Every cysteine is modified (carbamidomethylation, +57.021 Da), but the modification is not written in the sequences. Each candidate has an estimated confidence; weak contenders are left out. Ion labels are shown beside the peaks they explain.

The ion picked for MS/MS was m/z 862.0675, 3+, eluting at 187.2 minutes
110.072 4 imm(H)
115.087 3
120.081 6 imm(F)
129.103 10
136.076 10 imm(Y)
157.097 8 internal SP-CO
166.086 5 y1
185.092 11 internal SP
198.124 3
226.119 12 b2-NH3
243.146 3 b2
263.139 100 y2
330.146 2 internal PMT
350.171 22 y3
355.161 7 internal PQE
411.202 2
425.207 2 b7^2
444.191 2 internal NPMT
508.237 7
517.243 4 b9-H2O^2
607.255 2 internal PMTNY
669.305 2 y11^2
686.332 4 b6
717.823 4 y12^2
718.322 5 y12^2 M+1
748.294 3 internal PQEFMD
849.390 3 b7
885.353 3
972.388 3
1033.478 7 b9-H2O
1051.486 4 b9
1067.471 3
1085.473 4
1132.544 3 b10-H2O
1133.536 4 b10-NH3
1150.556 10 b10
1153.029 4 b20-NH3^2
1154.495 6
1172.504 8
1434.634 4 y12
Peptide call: KNPMTNYTTVPQEFMDHSISPF
Probability: 90%
Other candidates: none found
PTMs: none; Formula: C115H170N28O36S2; Error: +1.3 ppm; Bond coverage: 9 of 21; From protein: Sulfotransferase 1A1 (SULT1A1, P50225); Protein positions: 234-255; Protein's organism: Homo sapiens; Precursor neutral mass: 2583.181 Da; Residues whose order the peaks leave open: K1-N2, P3-N6, Q12-I19

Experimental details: The sample was sourced from Homo sapiens. Recorded for this sample: method: Q Exactive, LC-MS/MS. Which fragmentation method? HCD.